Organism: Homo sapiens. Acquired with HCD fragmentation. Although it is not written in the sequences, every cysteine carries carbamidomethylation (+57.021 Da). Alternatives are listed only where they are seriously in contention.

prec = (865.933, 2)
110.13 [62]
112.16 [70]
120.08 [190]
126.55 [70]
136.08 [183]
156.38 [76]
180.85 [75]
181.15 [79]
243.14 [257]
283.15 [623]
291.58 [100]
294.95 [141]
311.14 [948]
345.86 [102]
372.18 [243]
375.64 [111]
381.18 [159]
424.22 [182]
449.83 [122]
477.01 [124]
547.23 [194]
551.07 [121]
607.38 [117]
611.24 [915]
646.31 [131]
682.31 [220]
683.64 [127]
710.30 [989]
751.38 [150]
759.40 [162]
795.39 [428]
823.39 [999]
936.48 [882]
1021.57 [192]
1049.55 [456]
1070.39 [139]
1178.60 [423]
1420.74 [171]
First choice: YFLEEIILVDDM[Oxidation]SK
Confidence: 0.99
Modifications: oxidation on M12
Cleavages seen: 9 of 13
Stretches of unproven order: Y1-F2, M12-K14
Fragment annotation: 120.08 = imm F; 136.08 = imm Y; 243.14 = int(LE); 283.15 = a2; 311.14 = b2; 372.18 = int(LEE); 381.18 = y3; 424.22 = b3; 547.23 = y5-CH4SO; 611.24 = y5; 646.31 = y6-CH4SO; 682.31 = b5; 710.30 = y6; 795.39 = b6; 823.39 = y7; 936.48 = y8; 1021.57 = b8; 1049.55 = y9; 1178.60 = y10; 1420.74 = y12